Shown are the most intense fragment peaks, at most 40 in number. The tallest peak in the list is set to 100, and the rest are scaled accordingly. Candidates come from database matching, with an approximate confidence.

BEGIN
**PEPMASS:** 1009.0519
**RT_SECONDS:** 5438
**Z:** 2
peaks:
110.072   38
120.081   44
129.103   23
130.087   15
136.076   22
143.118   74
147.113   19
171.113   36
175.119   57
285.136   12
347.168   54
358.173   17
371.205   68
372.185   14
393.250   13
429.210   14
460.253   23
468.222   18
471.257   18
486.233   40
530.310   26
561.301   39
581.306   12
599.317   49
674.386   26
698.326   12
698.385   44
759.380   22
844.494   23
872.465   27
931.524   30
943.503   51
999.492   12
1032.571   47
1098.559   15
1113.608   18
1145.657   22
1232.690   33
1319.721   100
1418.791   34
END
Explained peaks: 175.119 y1 +R | 347.168 y3 +GD | 460.253 y4 +I | 561.301 y5 +T | 674.386 y6 +L | 844.494 y8 +GL | 931.524 y9 +S | 1032.571 y10 +T | 1145.657 y11 +L | 1232.690 y12 +S | 1319.721 y13 +S | 1418.791 y14 +V | 371.205 b3 +AGK[GG] | 486.233 b4 +D | 599.317 b5 +L | 698.385 b6 +V | 468.222 b4-H2O | 581.306 b5-H2O | 143.118 GL-CO internal | 171.113 GL internal | 358.173 K[GG]D internal | 471.257 K[GG]DL internal
Possible sequences:
- AGK[GG]DLVSSLTSGLLTIGDR: 0.99
PTMs: a diglycine remnant of ubiquitin on K3
Formula: C85H149N25O31
Theoretical neutral mass: 2016.0851 Da
Precursor error: +2.0 ppm
Matched intensity: 69%
Backbone bonds with an ion: 14 of 18
Species: Homo sapiens
Measured neutral mass: 2016.089 Da
Order not fixed by the main ion series: A1-K3, G12-L13, G17-D18

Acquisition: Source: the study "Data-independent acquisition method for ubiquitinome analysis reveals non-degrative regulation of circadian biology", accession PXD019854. The material is from Homo sapiens. Sample details: strain: U2OS; material: cells; treatment: MG132 (proteasome inhibitor); dose: 10 µM; time: 4 h; medium: DMEM with 10% fetal bovine serum; extract: diGly (K-ε-GG) antibody enrichment; fraction: pool P2. Protein digestion was performed with trypsin. The spectra come from Q Exactive, and fragmentation was by HCD.